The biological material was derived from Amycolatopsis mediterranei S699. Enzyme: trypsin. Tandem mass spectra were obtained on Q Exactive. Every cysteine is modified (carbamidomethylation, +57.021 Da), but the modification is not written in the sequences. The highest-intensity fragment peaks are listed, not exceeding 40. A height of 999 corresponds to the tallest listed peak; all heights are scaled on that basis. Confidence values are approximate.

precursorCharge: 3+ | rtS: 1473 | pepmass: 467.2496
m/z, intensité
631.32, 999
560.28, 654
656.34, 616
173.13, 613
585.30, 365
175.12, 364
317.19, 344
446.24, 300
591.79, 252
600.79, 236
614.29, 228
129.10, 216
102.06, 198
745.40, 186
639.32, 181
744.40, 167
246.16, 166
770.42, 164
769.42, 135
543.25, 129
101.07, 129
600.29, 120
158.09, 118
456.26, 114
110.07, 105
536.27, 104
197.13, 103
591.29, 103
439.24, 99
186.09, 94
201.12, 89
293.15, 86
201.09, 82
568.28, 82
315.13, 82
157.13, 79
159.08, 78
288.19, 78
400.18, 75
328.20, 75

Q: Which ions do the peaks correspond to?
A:
  175.12 y1 +R
  246.16 y2 +A
  317.19 y3 +A
  446.24 y4 +E
  560.28 y5 +N
  631.32 y6 +A
  744.40 y7 +I
  328.20 b3 +KQA
  456.26 b4 +Q
  585.30 b5 +E
  293.15 b5²⁺
  656.34 b6 +A
  769.42 b7 +I
  158.09 y1-NH3
  543.25 y5-NH3
  614.29 y6-NH3
  568.28 b5-NH3
  639.32 b6-NH3
  186.09 internal AN
  201.09 internal EA
  315.13 internal ANE
  400.18 internal AQEA
  101.07 imm(Q)
  102.06 imm(E)

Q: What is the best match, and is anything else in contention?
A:
1) KQAQEAIANEAAR 99%

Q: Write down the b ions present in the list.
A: b3, b4, b5, b6 and b7.